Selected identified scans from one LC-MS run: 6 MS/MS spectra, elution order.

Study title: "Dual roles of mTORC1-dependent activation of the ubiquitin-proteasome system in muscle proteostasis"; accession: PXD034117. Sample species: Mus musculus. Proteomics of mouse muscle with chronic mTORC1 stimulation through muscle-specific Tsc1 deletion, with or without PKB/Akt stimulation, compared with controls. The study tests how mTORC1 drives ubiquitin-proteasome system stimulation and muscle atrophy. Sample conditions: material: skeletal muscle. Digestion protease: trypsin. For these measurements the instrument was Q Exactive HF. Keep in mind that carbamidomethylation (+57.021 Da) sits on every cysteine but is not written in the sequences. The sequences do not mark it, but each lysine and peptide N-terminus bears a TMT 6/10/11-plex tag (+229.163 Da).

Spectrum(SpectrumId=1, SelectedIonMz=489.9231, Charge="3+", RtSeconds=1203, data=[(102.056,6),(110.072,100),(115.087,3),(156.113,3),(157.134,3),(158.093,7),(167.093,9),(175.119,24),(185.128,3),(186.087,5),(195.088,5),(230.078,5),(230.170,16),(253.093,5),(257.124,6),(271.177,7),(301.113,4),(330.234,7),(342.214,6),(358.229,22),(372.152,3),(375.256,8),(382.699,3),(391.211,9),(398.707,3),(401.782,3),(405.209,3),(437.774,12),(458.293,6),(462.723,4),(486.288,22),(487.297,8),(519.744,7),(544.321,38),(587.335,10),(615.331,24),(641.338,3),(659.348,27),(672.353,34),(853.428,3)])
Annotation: immonium E (102.056), immonium H (110.072), internal-AL-28 (157.134), y1-17 (158.093), internal-GH-28 (167.093), y1 (175.119), internal-AL (185.128), internal-GGA (186.087), internal-GH (195.088), internal-DGG (230.078), tag ion (230.170), internal-HD (253.093), internal-GGAA (257.124), y2-17 (271.177), internal-DGGA (301.113), a1 (330.234), y3-17 (342.214), b1 (358.229), y8^2 (398.707), b5^2 (405.209), a2 (458.293), b6^2 (462.723), b2 (486.288), y5 (487.297), b8^2 (519.744), y6 (544.321), a3 (587.335), b3 (615.331), y7-18 (641.338), y7 (659.348), b4 (672.353), y9 (853.428)
Plausible peptides:
1) QQEGHDGGAALR: secure
Mass error: +3.1 ppm
Matched intensity: 91%
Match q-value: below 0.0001
Taxon: Mus musculus

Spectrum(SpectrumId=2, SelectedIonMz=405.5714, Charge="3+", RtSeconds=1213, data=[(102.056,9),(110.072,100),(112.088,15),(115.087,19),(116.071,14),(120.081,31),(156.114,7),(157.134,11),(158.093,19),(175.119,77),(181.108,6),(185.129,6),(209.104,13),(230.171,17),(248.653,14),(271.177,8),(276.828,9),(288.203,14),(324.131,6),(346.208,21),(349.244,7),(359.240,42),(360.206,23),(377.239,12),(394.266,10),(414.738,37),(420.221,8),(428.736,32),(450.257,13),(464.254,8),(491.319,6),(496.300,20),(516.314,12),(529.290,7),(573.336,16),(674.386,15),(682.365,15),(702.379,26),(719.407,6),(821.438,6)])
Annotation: immonium E (102.056), immonium H (110.072), immonium R-17 (112.088), immonium F (120.081), internal-AL-28 (157.134), y1-17 (158.093), y1 (175.119), internal-HA-28 (181.108), internal-AL (185.129), internal-HA (209.104), tag ion (230.171), y4^2 (248.653), y2-17 (271.177), y2 (288.203), internal-GEH (324.131), a1 (349.244), y3 (359.240), b4^2 (360.206), b1 (377.239), b5-17^2 (420.221), b5^2 (428.736), b6^2 (464.254), y4 (496.300), b2-17 (516.314), b3-17 (573.336), y6 (682.365), b4-17 (702.379), b4 (719.407), y7-17 (821.438)
Plausible peptides:
1) FRGEHALR: secure
Mass error: +3.4 ppm
Matched intensity: 79%
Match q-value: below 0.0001
Taxon: Mus musculus

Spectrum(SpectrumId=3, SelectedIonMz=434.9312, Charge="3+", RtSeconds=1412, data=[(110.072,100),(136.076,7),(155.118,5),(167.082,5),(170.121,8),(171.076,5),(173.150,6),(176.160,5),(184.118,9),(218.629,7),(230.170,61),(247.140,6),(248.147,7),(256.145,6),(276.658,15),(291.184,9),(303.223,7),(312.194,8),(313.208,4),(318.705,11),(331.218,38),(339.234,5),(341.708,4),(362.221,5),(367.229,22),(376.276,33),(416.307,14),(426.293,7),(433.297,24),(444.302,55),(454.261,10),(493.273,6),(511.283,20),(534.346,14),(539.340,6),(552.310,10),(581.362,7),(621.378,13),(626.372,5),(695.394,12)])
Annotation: immonium H (110.072), tag ion (230.170), b3^2 (291.184), a1 (303.223), b1 (331.218), b4^2 (341.708), y1 (376.276), a2 (416.307), b2-18 (426.293), y2 (433.297), b2 (444.302), y3 (534.346), b3 (581.362), y4 (621.378)
Plausible peptides:
1) TIHTSTGK: secure
Mass error: +0.7 ppm
Matched intensity: 64%
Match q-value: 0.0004
Taxon: Mus musculus

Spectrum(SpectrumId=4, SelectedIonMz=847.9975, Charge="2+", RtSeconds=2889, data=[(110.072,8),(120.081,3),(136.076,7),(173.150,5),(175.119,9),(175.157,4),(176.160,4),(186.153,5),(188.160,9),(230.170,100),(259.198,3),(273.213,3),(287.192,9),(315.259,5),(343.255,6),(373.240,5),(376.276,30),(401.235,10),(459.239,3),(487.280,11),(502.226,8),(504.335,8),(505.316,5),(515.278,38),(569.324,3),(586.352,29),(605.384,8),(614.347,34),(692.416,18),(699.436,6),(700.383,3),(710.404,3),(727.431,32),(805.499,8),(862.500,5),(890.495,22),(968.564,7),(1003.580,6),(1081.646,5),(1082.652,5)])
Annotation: immonium Y (136.076), tag ion (230.170), a1 (259.198), b1 (287.192), a2 (373.240), y1 (376.276), b2 (401.235), a3 (487.280), y2 (504.335), b3 (515.278), a4 (586.352), y3 (605.384), b4 (614.347), y4 (692.416), a5 (699.436), b5-17 (710.404), b5 (727.431), y5 (805.499), a6 (862.500), b6 (890.495), y6 (968.564), b7 (1003.580), y7 (1081.646), y7 M+1 (1082.652)
Plausible peptides:
1) GNNVLYISTQK: secure
Mass error: +2.1 ppm
Matched intensity: 83%
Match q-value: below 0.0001
Taxon: Mus musculus

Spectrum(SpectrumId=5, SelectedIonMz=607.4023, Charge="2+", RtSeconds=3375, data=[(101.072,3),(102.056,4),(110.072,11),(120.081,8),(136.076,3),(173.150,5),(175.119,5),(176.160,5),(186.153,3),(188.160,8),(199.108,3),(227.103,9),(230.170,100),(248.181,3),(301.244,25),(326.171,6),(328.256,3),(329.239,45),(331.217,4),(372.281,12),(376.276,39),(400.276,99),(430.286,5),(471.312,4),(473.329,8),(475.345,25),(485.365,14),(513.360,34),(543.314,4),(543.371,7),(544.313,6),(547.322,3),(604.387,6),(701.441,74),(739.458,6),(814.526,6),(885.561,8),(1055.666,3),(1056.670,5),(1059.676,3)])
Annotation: immonium E (102.056), internal-PE-28 (199.108), internal-PE (227.103), tag ion (230.170), a1 (301.244), internal-PEV (326.171), b1 (329.239), a2 (372.281), y1 (376.276), b2 (400.276), y2 (475.345), a3 (485.365), b3 (513.360), y3 (604.387), y4 (701.441), b5 (739.458), y5 (814.526), y6 (885.561)
Plausible peptides:
1) VAIPEVK: secure
Mass error: +4.4 ppm
Matched intensity: 82%
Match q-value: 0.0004
Taxon: Mus musculus

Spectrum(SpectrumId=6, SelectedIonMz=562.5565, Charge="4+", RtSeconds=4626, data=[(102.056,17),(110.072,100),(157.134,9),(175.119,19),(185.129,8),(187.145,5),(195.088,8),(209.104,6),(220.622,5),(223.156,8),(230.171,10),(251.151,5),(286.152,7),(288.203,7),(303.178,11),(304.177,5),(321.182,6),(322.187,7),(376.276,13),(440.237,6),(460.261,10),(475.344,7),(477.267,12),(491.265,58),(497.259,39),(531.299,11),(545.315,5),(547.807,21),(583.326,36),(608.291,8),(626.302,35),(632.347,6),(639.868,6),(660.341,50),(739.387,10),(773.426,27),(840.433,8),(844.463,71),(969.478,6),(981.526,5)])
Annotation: immonium E (102.056), immonium H (110.072), internal-IA-28 (157.134), y1 (175.119), internal-IA (185.129), internal-GH (195.088), internal-AH (209.104), y3^2 (220.622), internal-HI-28 (223.156), tag ion (230.171), internal-HI (251.151), y2-17 (286.152), y2 (303.178), internal-IAH (322.187), y3 (440.237), b2 (460.261), b7^2 (491.265), y4 (497.259), b3 (531.299), b8^2 (547.807), b9^2 (583.326), y5-18 (608.291), y5 (626.302), a4 (632.347), b10^2 (639.868), b4 (660.341), y6 (739.387), b5 (773.426), y7 (840.433), b6 (844.463), y8 (969.478), b7 (981.526)
Plausible peptides:
1) TEAEIAHIALETLEGHQR: secure
Mass error: +4.9 ppm
Matched intensity: 91%
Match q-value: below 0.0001